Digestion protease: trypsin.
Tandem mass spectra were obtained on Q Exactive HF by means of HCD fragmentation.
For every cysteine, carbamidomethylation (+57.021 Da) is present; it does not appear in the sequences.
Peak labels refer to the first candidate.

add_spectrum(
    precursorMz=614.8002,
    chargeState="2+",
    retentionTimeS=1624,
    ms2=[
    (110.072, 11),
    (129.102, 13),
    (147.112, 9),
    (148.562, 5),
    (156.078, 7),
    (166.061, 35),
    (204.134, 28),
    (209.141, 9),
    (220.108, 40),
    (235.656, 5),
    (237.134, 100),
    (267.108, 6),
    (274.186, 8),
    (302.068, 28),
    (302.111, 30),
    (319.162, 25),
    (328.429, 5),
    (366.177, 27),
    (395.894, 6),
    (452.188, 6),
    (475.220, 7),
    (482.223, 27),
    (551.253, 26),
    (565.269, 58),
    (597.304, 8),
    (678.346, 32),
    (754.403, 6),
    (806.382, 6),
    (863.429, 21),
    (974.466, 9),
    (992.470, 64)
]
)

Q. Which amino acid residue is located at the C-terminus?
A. That is lysine (K).

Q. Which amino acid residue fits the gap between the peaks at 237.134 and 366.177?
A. Taking the difference yields 129.043, in agreement with glutamate (E), residue mass 129.043.

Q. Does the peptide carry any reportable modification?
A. The answer is no.

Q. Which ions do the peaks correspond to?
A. 147.112 = y1 +K, 204.134 = y2 +G, 319.162 = y3 +D, 482.223 = y4 +Y, 678.346 = y6 +PV, 863.429 = y8 +GQ, 992.470 = y9 +E, 565.269 = y10++ +H, 237.134 = b2 +VH, 366.177 = b3 +E, 551.253 = b5 +GQ, 129.102 = y1-H2O, 974.466 = y9-H2O, 209.141 = a2, 267.108 = internal HE, 452.188 = internal HEGQ, 475.220 = internal PVYD, 110.072 = immonium H

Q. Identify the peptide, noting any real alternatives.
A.
1. VHEGQPVYDGK (99%)

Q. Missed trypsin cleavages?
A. Zero.

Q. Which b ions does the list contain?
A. b2, b3 and b5.

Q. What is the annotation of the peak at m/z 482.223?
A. What appears at m/z 482.223 is y4, namely the last 4 residues (YDGK), charge 1+.